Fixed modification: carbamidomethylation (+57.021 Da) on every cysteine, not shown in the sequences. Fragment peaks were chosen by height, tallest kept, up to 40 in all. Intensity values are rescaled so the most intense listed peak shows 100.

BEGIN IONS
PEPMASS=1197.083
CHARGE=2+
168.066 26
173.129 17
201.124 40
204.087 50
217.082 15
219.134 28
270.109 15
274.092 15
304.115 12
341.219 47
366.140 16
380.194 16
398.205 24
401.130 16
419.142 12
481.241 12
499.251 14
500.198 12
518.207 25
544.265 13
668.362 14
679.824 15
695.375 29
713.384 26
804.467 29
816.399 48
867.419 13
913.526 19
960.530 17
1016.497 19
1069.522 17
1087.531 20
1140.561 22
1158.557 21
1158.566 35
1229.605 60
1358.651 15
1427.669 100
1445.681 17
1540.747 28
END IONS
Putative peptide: TGPAATTLSDTAAAESLVDSSEVTV
Confidence: 0.90
Modified residues: none
Explained intensity: 57%
Source protein: Protein disulfide-isomerase (P4hb, P09103)
Location: 135-159
Organism: Mus musculus
Measured neutral mass: 2392.151 Da
Peptide ends: one end was not made by the enzyme
Peak annotations: y2 (219.134) | b5 (398.205) | b6 (499.251) | b8 (713.384) | b11 (1016.497) | b12 (1087.531) | b13 (1158.566) | b14 (1229.605) | b15 (1358.651) | b16 (1445.681) | y2-H2O (201.124) | b5-H2O (380.194) | b6-H2O (481.241) | b8-H2O (695.375) | b12-H2O (1069.522) | b13-H2O (1140.561) | b16-H2O (1427.669) | b17-H2O (1540.747) | internal DT (217.082) | internal SDT (304.115) | internal DSSE (419.142)

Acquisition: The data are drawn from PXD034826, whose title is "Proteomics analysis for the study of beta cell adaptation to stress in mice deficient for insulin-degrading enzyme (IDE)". The sample is from Mus musculus. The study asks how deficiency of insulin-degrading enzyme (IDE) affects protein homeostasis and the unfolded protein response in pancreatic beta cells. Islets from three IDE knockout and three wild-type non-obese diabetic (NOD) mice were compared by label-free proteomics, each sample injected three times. Protein digestion was performed with trypsin. MS instrument: timsTOF. These are deconvoluted peaks, so an ion of higher charge, the precursor included, can appear at its 1+ m/z.